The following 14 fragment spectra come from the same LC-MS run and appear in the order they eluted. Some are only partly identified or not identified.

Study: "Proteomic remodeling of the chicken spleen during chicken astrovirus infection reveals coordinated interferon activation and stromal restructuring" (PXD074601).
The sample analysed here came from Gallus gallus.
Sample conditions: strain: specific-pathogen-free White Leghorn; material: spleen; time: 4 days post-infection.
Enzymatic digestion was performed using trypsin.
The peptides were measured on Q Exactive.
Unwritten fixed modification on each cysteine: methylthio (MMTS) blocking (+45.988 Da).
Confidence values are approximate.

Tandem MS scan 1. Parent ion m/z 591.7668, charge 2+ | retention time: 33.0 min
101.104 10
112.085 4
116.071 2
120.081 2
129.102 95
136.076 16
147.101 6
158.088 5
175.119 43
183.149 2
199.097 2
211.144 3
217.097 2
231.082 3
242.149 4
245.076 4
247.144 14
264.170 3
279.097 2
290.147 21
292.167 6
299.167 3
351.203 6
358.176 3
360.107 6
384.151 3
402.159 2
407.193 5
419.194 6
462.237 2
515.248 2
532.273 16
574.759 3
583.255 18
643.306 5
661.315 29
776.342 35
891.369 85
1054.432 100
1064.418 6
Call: KYDDELEDR, 99%
Matched peaks:
immonium Y	136.076
y1	175.119
int DE	245.076
a2	264.170
int YD	279.097
y2	290.147
b2	292.167
int DDE	360.107
y3-NH3	402.159
b3	407.193
y4-NH3	515.248
y4	532.273
precursor-NH3++	583.255
y5-H2O	643.306
y5	661.315
y6	776.342
y7	891.369
y8	1054.432

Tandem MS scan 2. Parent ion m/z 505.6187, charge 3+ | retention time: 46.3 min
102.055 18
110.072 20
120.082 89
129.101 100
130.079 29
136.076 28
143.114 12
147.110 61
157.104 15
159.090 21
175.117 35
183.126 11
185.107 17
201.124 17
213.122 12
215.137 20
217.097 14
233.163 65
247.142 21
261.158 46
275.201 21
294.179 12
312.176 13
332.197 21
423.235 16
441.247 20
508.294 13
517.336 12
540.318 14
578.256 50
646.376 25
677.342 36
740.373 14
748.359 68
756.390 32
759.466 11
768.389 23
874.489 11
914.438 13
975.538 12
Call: KGPGTVTDLEEIKK, 99%
Matched peaks:
immonium E	102.055
b7-H2O++	312.176
b5-H2O	423.235
b5	441.247
y4	517.336
b6	540.318
y5	646.376
b8	756.390
y6	759.466
y7	874.489
y8	975.538

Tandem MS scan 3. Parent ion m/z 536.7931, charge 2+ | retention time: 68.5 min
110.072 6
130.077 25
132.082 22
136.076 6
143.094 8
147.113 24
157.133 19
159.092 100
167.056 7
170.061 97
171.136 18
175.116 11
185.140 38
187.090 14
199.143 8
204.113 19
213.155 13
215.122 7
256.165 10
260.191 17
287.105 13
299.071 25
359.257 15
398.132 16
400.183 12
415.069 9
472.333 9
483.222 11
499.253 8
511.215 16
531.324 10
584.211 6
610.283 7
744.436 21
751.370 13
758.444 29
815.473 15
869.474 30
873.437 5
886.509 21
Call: WQGNDIVIK, 90%
Matched peaks:
y1	147.113
immonium W	159.092
int GNDI	400.183
b5-NH3	584.211
y7	758.444
y8-NH3	869.474
y8	886.509

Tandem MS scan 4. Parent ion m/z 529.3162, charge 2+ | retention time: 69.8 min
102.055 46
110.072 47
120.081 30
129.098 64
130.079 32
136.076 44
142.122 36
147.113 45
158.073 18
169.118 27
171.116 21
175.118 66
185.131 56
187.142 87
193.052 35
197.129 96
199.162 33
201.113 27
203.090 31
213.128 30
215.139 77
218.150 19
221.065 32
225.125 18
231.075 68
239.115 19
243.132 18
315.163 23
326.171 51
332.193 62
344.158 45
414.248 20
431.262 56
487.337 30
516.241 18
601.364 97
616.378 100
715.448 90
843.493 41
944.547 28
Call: LTELGIVNAK, 99%
Matched peaks:
immonium E	102.055
y1	147.113
a2	187.142
b2-H2O	197.129
b2	215.139
y2	218.150
y3-NH3	315.163
b3-H2O	326.171
y3	332.193
y4	431.262
y6	601.364
y8	843.493
y9	944.547

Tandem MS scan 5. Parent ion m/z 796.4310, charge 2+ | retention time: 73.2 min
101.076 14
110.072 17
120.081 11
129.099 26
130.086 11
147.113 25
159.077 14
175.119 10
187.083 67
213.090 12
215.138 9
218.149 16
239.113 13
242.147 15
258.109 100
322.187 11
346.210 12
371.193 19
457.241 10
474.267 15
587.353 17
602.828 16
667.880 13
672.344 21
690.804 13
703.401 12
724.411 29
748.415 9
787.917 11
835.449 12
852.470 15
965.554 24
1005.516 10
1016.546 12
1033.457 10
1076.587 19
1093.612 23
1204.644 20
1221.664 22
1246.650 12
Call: DAALQQLQHLQQAK, 99%
Matched peaks:
immonium H	110.072
y1-NH3	130.086
y1	147.113
a2	159.077
y2	218.149
b3	258.109
y3	346.210
b4	371.193
y4-NH3	457.241
y4	474.267
y5	587.353
y10-NH3++	602.828
y11++	667.880
y12++	703.401
y6	724.411
precursor-NH3++	787.917
y7-NH3	835.449
y7	852.470
y8	965.554
b9	1005.516
y9-NH3	1076.587
y9	1093.612
y10-NH3	1204.644
y10	1221.664
b11	1246.650

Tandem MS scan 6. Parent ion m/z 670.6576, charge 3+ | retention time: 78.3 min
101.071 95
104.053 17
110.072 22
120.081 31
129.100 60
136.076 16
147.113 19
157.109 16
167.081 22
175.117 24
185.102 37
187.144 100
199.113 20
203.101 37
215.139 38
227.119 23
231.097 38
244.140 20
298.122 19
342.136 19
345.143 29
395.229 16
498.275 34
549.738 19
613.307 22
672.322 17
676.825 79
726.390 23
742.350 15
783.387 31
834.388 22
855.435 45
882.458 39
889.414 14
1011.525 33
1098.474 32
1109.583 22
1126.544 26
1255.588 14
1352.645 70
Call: TLQPSMPEDGVELDSHVR, 99%
Matched peaks:
immonium Q	101.071
immonium M	104.053
immonium H	110.072
y1-H2O	157.109
y1	175.117
a2	187.144
b2	215.139
y4	498.275
y5	613.307
y12++	676.825
y6	726.390
y13++	742.350
y15++	834.388
y7	855.435
y16-H2O++	889.414
y9	1011.525
y10	1126.544
y11	1255.588
y12	1352.645

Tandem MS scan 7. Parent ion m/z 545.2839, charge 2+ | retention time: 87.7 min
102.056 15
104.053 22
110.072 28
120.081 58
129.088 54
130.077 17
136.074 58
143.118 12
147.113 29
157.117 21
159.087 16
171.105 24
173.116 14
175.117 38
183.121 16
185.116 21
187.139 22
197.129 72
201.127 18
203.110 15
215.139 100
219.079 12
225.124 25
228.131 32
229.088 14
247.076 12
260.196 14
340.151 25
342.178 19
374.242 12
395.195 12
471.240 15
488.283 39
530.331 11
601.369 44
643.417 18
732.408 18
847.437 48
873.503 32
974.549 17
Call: EIDMLNNLK, 99%
Matched peaks:
a1	102.056
immonium M	104.053
y1	147.113
a2	215.139
b2-H2O	225.124
y2	260.196
b3-H2O	340.151
int LNN	342.178
y3	374.242
y4	488.283
y5	601.369
y6	732.408
y7	847.437

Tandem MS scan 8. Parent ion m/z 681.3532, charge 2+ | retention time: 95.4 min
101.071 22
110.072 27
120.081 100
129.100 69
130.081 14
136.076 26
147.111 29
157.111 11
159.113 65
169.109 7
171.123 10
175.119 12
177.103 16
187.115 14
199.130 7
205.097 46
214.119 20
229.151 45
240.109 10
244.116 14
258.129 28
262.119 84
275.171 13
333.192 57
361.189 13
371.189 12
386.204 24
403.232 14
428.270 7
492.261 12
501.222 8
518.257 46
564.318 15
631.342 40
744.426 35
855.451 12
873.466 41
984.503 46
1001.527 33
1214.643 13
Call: FGGVQELLDQQK, 99%
Matched peaks:
immonium Q	101.071
immonium F	120.081
y1	147.111
a2	177.103
b2	205.097
int GGV	214.119
b3	262.119
y2	275.171
a4	333.192
b4	361.189
y3-NH3	386.204
y3	403.232
y8-H2O++	492.261
y4	518.257
y5	631.342
y6	744.426
y7-H2O	855.451
y7	873.466
y8-NH3	984.503
y8	1001.527
y11	1214.643

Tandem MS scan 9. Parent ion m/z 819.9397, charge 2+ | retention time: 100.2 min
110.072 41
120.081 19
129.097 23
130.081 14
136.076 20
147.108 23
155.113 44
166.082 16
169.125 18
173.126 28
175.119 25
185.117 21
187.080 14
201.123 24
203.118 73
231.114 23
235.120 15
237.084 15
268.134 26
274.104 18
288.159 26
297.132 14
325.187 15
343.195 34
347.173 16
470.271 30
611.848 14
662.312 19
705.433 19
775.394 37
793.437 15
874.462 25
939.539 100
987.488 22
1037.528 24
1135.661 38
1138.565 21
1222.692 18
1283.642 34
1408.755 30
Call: VMGESPVPHAFLNLK, 90%
Matched peaks:
immonium H	110.072
immonium F	120.081
b2	231.114
int PH	235.120
int GES	274.104
y8++	470.271
y11++	611.848
y6	705.433
y8	939.539
y10	1135.661
y11	1222.692
y13	1408.755

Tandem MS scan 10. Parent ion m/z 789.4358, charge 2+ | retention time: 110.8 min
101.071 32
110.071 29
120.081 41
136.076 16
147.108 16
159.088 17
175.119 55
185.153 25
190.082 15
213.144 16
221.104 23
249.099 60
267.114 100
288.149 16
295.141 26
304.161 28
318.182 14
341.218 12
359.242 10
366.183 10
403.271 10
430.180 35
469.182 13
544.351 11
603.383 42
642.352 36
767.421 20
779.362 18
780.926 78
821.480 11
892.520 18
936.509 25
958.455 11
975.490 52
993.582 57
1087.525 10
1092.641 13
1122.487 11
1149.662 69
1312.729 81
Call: RIAVSDFADITTLR, 60%
Matched peaks:
immonium F	120.081
y1	175.119
y5	603.383
b6	642.352
precursor-NH3++	780.926
y8	936.509
b9-NH3	958.455
b9	975.490

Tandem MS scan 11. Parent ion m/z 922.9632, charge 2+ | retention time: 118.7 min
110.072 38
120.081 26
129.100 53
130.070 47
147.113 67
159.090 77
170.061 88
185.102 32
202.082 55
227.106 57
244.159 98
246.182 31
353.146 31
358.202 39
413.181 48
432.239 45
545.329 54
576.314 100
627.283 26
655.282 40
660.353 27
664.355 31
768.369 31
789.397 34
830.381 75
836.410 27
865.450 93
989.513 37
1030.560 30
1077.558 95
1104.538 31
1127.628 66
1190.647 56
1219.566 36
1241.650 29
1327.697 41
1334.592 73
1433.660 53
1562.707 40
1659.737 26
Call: DPSAFHLGAIFTTENPK, 90%
Matched peaks:
immonium H	110.072
immonium F	120.081
y1	147.113
b4-H2O	353.146
b6	655.282
y12++	664.355
b7	768.369
y7	836.410
y16++	865.450
y10	1077.558
y11	1190.647
y12	1327.697
Probable co-eluting peptide: WPEVDDDSIEDLGEVK, charge 2, m/z 923.42; its peaks: y2 246.182, b3 413.181, y5 545.329, y6 660.353, y7 789.397, y9 989.513, y10 1104.538, y11 1219.566, y12 1334.592, y13 1433.660, y14 1562.707

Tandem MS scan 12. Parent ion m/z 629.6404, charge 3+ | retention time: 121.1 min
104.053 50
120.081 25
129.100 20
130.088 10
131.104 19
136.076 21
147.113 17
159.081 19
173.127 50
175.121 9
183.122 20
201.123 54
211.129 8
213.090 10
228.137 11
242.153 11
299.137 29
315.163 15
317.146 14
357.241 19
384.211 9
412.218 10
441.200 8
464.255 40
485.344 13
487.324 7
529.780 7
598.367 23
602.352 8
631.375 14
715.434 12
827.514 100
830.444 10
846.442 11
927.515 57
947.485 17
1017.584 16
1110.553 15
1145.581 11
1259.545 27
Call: ISLNSLCYTDMDKPIK, 90%
Matched peaks:
immonium M	104.053
y1-NH3	130.088
immonium Y	136.076
y1	147.113
a2	173.127
b2	201.123
y4	485.344
y7	846.442
y8	947.485
y9	1110.553
y10	1259.545

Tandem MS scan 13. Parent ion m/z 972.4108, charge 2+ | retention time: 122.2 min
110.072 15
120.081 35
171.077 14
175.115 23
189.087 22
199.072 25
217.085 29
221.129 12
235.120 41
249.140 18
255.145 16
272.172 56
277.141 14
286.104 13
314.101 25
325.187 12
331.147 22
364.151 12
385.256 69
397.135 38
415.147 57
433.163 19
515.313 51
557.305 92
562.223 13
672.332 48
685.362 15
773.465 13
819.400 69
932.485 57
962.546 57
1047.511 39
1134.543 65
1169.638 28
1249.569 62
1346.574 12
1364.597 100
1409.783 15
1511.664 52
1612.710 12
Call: ESDTFDDSDLFDGDLPR, 99%
Matched peaks:
immonium F	120.081
a2	189.087
b2-H2O	199.072
b2	217.085
y2-NH3	255.145
y2	272.172
b3-H2O	314.101
int DTF	364.151
y3	385.256
b4-H2O	415.147
y5	557.305
y6	672.332
y7	819.400
y8	932.485
y9	1047.511
y10	1134.543
y11	1249.569
y12	1364.597
y13	1511.664
y14	1612.710

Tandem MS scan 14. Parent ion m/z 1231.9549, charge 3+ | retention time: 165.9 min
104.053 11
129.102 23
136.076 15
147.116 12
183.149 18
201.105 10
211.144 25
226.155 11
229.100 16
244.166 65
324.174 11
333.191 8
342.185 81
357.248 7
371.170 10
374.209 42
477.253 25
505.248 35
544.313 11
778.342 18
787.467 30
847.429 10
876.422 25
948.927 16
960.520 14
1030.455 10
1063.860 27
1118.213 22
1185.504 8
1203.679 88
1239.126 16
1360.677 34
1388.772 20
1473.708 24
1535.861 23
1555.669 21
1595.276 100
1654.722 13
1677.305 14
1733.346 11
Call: MPIYPSWVGADHADDLQYVFGKPFATPLGYLPK, 90%
Matched peaks:
immonium M	104.053
y1-H2O	129.102
immonium Y	136.076
y1	147.116
int PI-CO	183.149
a2	201.105
int PI	211.144
y2-H2O	226.155
b2	229.100
y2	244.166
b3-H2O	324.174
int FGK	333.191
b3	342.185
y3	357.248
int PSW	371.170
int PIY	374.209
a4	477.253
b4	505.248
int PLGYL	544.313
y7	787.467
b17++	948.927
b18++	1030.455
y11	1203.679
y22++	1239.126
y25++	1360.677
y13	1388.772
y14	1535.861
y29++	1595.276
y31++	1733.346